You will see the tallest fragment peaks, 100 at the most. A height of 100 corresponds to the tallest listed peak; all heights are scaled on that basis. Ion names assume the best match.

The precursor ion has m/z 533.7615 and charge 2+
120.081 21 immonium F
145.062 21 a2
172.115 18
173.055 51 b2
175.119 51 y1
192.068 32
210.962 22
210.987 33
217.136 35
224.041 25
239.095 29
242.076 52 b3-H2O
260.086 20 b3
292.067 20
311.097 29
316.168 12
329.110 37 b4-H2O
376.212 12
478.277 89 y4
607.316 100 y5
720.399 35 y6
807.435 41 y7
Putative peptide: DGSSIEGFVR (prob. 99%)
Modifications: none; Calculated mass: 1065.5091 Da; Error: -0.6 ppm; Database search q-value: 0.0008; Protein match: Glutamine synthetase (glnA, P12425); Position in protein: 53-62; Neutral mass: 1065.508 Da; Peptide ends: one end was not made by the enzyme

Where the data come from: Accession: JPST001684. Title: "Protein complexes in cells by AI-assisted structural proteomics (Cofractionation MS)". Taxonomy: Bacillus subtilis subsp. subtilis str. 168. Conditions of this sample: strain: 168. The sample was digested using trypsin. For these measurements the instrument was Q Exactive.